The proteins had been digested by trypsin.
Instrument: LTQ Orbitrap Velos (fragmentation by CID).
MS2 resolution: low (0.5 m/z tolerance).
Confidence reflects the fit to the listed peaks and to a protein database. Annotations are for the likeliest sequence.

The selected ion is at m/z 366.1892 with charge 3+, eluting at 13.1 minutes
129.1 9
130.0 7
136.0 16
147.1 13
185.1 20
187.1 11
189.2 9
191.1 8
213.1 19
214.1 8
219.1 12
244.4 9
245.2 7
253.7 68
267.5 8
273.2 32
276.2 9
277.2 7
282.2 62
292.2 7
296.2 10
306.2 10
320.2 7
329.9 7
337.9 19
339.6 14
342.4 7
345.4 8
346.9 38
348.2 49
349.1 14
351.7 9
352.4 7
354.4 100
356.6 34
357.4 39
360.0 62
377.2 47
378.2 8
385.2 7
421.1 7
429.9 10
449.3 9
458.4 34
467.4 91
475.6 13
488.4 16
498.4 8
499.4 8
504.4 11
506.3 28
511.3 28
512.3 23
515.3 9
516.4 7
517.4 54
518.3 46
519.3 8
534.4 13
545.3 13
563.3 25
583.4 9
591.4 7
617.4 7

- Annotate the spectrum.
  147.1 is y1 +K, 276.2 is y2 +E, 377.2 is y3 +T, 506.3 is y4 +E, 253.7 is y4++, 563.3 is y5 +G, 282.2 is y5++, 467.4 is y8++ +KEL, 292.2 is b2 +YK, 534.4 is b4 +EL, 591.4 is b5 +G, 296.2 is b5++, 129.1 is y1-H2O, 136.0 is imm Y, 378.2 is y3 isotope

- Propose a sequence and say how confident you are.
  YKELGETEK
Reliability: 0.99

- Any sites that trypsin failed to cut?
  Total missed: 1 (after K2).

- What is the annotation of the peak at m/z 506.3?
  The ion y4 gives the peak at m/z 506.3; it corresponds to the last 4 residues (ETEK), charge 1+.

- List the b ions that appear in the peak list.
  b2, b4 and b5.

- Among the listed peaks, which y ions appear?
  y1, y2, y3, y4, y5 and y8.